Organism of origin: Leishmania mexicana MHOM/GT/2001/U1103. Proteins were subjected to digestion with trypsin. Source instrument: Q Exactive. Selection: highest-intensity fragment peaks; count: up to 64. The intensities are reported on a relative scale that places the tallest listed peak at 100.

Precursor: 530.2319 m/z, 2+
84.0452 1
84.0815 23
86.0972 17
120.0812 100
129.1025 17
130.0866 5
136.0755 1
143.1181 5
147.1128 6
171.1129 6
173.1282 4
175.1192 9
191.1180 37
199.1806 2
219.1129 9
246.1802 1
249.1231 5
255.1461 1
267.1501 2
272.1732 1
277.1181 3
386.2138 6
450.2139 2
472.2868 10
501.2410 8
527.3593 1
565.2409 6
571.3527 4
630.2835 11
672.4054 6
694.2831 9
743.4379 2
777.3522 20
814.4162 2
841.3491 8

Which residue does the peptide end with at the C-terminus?
R = arginine.

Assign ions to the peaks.
120.08 (Imm-F) | 191.12 (a(2)) | 777.35 (y(6)-CH4SO) | 630.28 (y(5)-CH4SO) | 694.28 (y(5)) | 175.12 (y(1)) | 219.11 (b(2)) | 501.24 (y(4)-CH4SO) | 841.35 (y(6)) | 386.21 (y(3)-CH4SO) | 565.24 (y(4)) | 249.12 (int FE-CO) | 277.12 (int FE) | 450.21 (y(3)) | 84.05 (Imm-E-H2O)

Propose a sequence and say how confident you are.
AFFEDM(+15.99)QR, confident, 99%